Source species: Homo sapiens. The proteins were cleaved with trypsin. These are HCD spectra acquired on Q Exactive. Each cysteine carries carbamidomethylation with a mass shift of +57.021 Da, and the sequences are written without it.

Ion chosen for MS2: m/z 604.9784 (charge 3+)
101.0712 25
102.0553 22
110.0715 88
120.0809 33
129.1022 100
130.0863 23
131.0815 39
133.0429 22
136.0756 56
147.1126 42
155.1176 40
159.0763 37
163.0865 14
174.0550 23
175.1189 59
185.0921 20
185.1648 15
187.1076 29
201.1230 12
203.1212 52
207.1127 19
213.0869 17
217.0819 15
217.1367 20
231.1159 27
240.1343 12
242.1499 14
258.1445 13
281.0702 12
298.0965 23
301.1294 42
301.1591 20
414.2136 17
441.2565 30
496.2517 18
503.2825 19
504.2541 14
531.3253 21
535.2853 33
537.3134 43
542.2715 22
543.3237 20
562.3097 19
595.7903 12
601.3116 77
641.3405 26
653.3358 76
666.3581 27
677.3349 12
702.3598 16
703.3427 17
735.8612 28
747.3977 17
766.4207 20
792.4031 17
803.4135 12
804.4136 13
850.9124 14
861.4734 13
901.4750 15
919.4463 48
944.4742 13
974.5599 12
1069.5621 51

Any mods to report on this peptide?
No.

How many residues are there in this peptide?
Residues: 17.

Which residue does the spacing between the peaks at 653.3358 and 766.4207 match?
For a gap of 113.0849, the match is leucine or isoleucine (L/I), with residue mass 113.0841.

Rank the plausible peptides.
RNAVPDIQGDSEAVSVR
Match probability: 0.99
Other candidates: none

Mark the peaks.
  175.1189 y1
  531.3253 y5
  747.3977 y7
  919.4463 y9
  441.2565 b4
  653.3358 b6
  766.4207 b7
  163.0865 b3-NH3^2
  101.0712 Q immonium
  102.0553 E immonium